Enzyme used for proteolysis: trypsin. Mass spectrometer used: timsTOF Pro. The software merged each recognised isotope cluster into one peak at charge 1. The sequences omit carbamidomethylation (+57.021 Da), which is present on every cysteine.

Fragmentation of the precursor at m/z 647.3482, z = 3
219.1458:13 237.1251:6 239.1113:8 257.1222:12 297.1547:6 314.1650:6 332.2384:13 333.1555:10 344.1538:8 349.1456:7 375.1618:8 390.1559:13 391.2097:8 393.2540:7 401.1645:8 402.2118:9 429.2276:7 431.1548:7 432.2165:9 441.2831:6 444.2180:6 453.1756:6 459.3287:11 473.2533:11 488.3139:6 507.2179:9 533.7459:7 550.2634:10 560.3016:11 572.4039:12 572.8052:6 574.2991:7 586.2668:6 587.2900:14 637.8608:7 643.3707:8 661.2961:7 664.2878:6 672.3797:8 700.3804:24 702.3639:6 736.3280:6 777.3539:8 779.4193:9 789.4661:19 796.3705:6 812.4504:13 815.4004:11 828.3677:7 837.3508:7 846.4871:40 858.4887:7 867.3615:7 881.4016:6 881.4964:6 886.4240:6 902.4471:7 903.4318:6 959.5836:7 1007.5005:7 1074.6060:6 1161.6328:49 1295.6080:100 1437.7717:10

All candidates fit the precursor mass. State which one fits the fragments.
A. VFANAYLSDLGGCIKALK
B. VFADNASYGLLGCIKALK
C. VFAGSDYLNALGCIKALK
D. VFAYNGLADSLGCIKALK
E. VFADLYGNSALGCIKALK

A, namely VFANAYLSDLGGCIKALK. Number of matched b and y ions: 11 for A, 3 for B, 3 for C, 3 for D and 3 for E.

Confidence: 99%
What each peak is: {"a2": 219.15, "internal-ANA": 257.12, "internal-FAN": 333.16, "b4": 432.22, "y4": 459.33, "internal-CIKA": 473.25, "y5": 572.40, "y11-NH3^2": 572.81, "y12^2": 637.86, "b7": 779.42, "y7": 789.47, "y8": 846.49, "y9": 959.58, "y10": 1074.61, "y11": 1161.63, "y13": 1437.77}